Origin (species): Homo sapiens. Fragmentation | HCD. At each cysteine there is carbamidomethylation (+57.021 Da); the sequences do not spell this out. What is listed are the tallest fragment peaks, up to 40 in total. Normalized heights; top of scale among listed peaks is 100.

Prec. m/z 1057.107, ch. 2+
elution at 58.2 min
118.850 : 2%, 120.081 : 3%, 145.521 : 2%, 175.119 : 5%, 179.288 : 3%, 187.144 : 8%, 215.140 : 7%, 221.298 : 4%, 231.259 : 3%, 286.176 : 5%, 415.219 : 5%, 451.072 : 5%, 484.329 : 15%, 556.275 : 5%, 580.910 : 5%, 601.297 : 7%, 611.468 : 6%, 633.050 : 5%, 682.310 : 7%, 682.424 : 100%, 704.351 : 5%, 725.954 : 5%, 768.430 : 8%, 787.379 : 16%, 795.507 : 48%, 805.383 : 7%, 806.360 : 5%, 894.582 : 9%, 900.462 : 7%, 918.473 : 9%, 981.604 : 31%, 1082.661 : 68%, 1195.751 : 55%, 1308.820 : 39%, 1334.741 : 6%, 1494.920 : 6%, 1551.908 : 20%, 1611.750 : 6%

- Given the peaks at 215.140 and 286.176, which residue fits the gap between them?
  That is a gap of 71.036, so it matches alanine (A) (residue mass 71.037).

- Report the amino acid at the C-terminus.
  Arginine, symbol R.

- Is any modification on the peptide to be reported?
  The answer is no.

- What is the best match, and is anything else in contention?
  TLAEFGWLLTSVLPTPVLR - confident

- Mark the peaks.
  * 682.424 = y6+
* 1082.661 = y10+
* 1195.751 = y11+
* 795.507 = y7+
* 1308.820 = y12+
* 981.604 = y9+
* 1551.908 = y14+
* 787.379 = b7-H2O+
* 484.329 = y4+
* 894.582 = y8+
* 918.473 = b8+
* 187.144 = a2+
* 601.297 = b6-H2O+
* 215.140 = b2+
* 805.383 = b7+
* 900.462 = b8-H2O+
* 1494.920 = y13+
* 286.176 = b3+
* 415.219 = b4+
* 175.119 = y1+
* 120.081 = imm. F

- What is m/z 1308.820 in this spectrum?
  m/z 1308.820 is due to y12+, that is, the last 12 residues (LLTSVLPTPVLR), charge 1+.

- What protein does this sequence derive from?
  Raftlin-2 (RFTN2, Q52LD8), residues 364 to 382.